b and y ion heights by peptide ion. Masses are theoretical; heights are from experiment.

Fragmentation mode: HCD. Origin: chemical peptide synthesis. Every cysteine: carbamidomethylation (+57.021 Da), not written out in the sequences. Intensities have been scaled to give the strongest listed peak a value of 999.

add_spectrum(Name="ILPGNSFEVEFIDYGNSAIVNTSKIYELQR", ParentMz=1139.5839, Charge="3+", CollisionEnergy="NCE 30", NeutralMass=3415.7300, mass=np.array([175.119, 227.175, 303.178, 416.262, 518.793, 545.304, 626.338, 675.872, 708.367, 821.452, 858.436, 896.981, 949.547, 978.513, 1036.026, 1092.568, 1137.626, 1166.103, 1230.624, 1251.669, 1344.679, 1350.738, 1418.214, 1463.822, 1534.859, 1621.891, 1792.955]), RelativeIntensity=np.array([347, 231, 172, 361, 73, 247, 207, 167, 737, 547, 74, 206, 340, 419, 309, 312, 455, 210, 279, 999, 82, 788, 88, 337, 149, 150, 155]), label=["y1", "b2", "y2", "y3", "y8^2", "y4", "y10^2", "y11^2", "y5", "y6", "b8", "y16^2", "y7", "y17^2", "y18^2", "y19^2", "y9", "y20^2", "y21^2", "y10", "y23^2", "y11", "y24^2", "y12", "y13", "y14", "y16"])

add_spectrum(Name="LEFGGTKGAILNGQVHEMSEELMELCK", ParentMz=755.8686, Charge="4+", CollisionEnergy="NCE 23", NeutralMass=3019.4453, mass=np.array([147.113, 243.134, 307.143, 340.659, 390.202, 397.201, 420.228, 431.227, 447.224, 487.769, 544.311, 549.270, 584.641, 601.332, 605.293, 629.843, 657.332, 680.311, 682.981, 733.388, 743.360, 768.331, 781.055, 793.395, 811.936, 817.865, 839.743, 858.750, 861.446, 876.457, 877.757, 881.894, 910.405, 922.437, 926.780, 941.978, 967.426, 969.794, 974.531, 985.494, 1023.968, 1050.015, 1080.510, 1087.615, 1114.536, 1116.029, 1138.512, 1144.540, 1171.078, 1236.599, 1269.552, 1398.595, 1535.654]), RelativeIntensity=np.array([36, 608, 50, 39, 52, 33, 61, 23, 10, 33, 28, 114, 6, 11, 6, 7, 8, 172, 22, 16, 27, 22, 14, 68, 6, 22, 6, 37, 88, 12, 206, 9, 88, 51, 999, 16, 181, 104, 99, 23, 79, 42, 10, 15, 107, 34, 12, 17, 36, 9, 9, 11, 10]), label=["y1", "b2", "y2", "y5^2", "b3", "y6^2", "y3", "b9^2", "b4", "b10^2", "b11^2", "y4", "b17^3", "b12^2", "b6", "b13^2", "b19^3", "y5", "y17^3", "b7", "b21^3", "y12^2", "b22^3", "y6", "b16^2", "y13^2", "y22^3", "y23^3", "b9", "b17^2", "y24^3", "y14^2", "y15^2", "y7", "y25^3", "b18^2", "y16^2", "y26^3", "b10", "b19^2", "y17^2", "b20^2", "y18^2", "b11", "b21^2", "y19^2", "y9", "y20^2", "b22^2", "b23^2", "y10", "y11", "y12"])

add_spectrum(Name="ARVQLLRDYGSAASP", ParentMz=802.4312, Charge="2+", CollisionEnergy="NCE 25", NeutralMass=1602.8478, mass=np.array([116.071, 203.103, 228.146, 419.275, 476.788, 652.294, 665.865, 701.383, 744.900, 952.569, 1376.717]), RelativeIntensity=np.array([107, 165, 113, 45, 612, 384, 73, 296, 999, 478, 103]), label=["y1", "y2", "b2", "b7^2", "b8^2", "y7", "b12^2", "b13^2", "b14^2", "b8", "y13"])

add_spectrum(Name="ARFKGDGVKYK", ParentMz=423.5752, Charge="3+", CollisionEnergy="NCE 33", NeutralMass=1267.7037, mass=np.array([147.113, 228.146, 310.176, 338.182, 438.271, 480.275, 503.309, 560.330, 594.361, 675.357, 732.379, 831.447]), RelativeIntensity=np.array([999, 134, 289, 410, 101, 101, 231, 121, 119, 210, 166, 253]), label=["y1", "b2", "y2", "b6^2", "y3", "b9^2", "b4", "b5", "y5", "b6", "b7", "b8"])

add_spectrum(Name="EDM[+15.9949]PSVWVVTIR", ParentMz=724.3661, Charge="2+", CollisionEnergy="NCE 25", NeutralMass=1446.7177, mass=np.array([175.119, 245.077, 288.203, 389.251, 392.112, 488.319, 528.814, 576.197, 587.388, 602.331, 675.265, 773.467, 861.345, 872.535, 959.567, 960.413, 1056.620, 1059.482]), RelativeIntensity=np.array([74, 26, 49, 272, 320, 251, 336, 11, 230, 274, 51, 831, 32, 135, 105, 29, 999, 11]), label=["y1", "b2", "y2", "y3", "b3", "y4", "y9^2", "b5", "y5", "y10^2", "b6", "y6", "b7", "y7", "y8", "b8", "y9", "b9"])

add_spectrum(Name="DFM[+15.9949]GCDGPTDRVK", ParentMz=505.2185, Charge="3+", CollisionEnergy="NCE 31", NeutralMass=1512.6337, mass=np.array([147.113, 201.645, 246.181, 263.103, 358.208, 386.719, 402.282, 410.138, 444.233, 517.309, 524.248, 552.759, 618.357, 626.276, 627.190, 715.410, 772.431, 887.458, 1047.489, 1104.510]), RelativeIntensity=np.array([151, 19, 15, 195, 155, 457, 144, 76, 98, 120, 122, 999, 154, 937, 15, 281, 452, 211, 21, 25]), label=["y1", "y3^2", "y2", "b2", "y6^2", "y7^2", "y3", "b3", "y8^2", "y4", "y9^2", "y10^2", "y5", "y11^2", "b5", "y6", "y7", "y8", "y9", "y10"])

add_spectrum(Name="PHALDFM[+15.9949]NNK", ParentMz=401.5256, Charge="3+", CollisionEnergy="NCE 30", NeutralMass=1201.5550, mass=np.array([131.081, 147.113, 210.124, 235.119, 261.156, 267.637, 306.156, 335.155, 375.199, 419.240, 522.234, 534.267, 669.302, 681.336, 784.329]), RelativeIntensity=np.array([14, 256, 18, 999, 169, 116, 329, 113, 440, 194, 439, 659, 73, 244, 32]), label=["y2^2", "y1", "b4^2", "b2", "y2", "b5^2", "b3", "y5^2", "y3", "b4", "y4", "b5", "y5", "b6", "y6"])

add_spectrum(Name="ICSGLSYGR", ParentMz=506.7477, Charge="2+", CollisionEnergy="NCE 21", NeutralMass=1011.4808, mass=np.array([175.119, 232.140, 274.122, 361.154, 395.204, 418.175, 450.206, 482.236, 531.260, 595.320, 652.341, 739.373, 781.355, 899.404]), RelativeIntensity=np.array([4, 25, 496, 29, 44, 41, 252, 134, 30, 46, 158, 999, 5, 219]), label=["y1", "y2", "b2", "b3", "y3", "b4", "y8^2", "y4", "b5", "y5", "y6", "y7", "b7", "y8"])

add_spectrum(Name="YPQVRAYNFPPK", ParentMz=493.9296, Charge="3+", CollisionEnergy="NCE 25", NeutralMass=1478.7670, mass=np.array([147.113, 244.166, 261.123, 341.218, 488.250, 496.769, 546.303, 570.285, 602.330, 610.333, 618.812, 658.859]), RelativeIntensity=np.array([61, 63, 21, 61, 133, 13, 78, 57, 13, 348, 20, 999]), label=["y1", "y2", "b2", "y3", "b4", "y8^2", "y9^2", "b9^2", "y5", "y10^2", "b10^2", "y11^2"])